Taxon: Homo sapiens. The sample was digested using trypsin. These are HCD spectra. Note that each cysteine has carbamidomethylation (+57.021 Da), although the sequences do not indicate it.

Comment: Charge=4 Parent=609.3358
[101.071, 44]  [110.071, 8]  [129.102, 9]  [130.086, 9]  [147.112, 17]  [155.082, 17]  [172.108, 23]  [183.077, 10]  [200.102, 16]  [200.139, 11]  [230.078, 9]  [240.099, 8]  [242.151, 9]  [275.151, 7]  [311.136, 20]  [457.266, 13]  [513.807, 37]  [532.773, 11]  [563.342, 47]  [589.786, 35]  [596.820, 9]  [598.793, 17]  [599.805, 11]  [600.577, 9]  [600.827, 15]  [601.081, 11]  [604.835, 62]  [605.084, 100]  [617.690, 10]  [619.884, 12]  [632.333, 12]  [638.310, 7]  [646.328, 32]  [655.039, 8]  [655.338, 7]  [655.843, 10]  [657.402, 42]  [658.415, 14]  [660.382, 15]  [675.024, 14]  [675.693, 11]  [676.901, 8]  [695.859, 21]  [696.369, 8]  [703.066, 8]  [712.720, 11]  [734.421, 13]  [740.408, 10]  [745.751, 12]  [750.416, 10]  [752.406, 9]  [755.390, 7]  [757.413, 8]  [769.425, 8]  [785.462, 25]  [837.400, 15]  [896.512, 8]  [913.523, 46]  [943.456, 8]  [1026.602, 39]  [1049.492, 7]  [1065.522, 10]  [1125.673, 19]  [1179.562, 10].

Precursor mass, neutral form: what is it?
2433.314 Da. Working: subtract the proton mass 1.00728 from the m/z, then multiply by 4.

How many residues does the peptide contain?
The peptide is 21 residues long.

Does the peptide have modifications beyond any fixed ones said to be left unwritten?
No reportable modification.

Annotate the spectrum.
605.084: parent-NH3⁴⁺; 604.835: parent-H2O⁴⁺; 563.342: y10²⁺; 913.523: y8; 101.071: a1; 657.402: y6; 1026.602: y9; 513.807: y9²⁺; 589.786: b10-H2O²⁺; 646.328: b11-H2O²⁺; 785.462: y7; 172.108: a2; 695.859: b12-H2O²⁺; 311.136: b3-NH3; 1125.673: y10; 147.112: y1; 598.793: b10²⁺; 200.102: b2; 660.382: y17³⁺; 837.400: b7-NH3; 734.421: y13²⁺; 457.266: y8²⁺; 745.751: y19³⁺; 619.884: y11²⁺; 532.773: b9-H2O²⁺; 1065.522: b9-NH3; 655.843: b11²⁺ iso1; 617.690: y16³⁺; 183.077: b2-NH3; 1179.562: b10-NH3; 130.086: y1-NH3; 230.078: int. DN; 242.151: int. LQ; 752.406: b13-H2O²⁺; 129.102: y1-H2O; 769.425: y20³⁺; 676.901: y12²⁺; 703.066: y18³⁺; 655.338: b11²⁺

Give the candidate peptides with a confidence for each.
QAQQQRNLDNIVLQQPRIGSK
Estimated probability: 0.99

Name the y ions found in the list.
y1, y6, y7, y8, y9, y10, y11, y12, y13, y16, y17, y18, y19 and y20.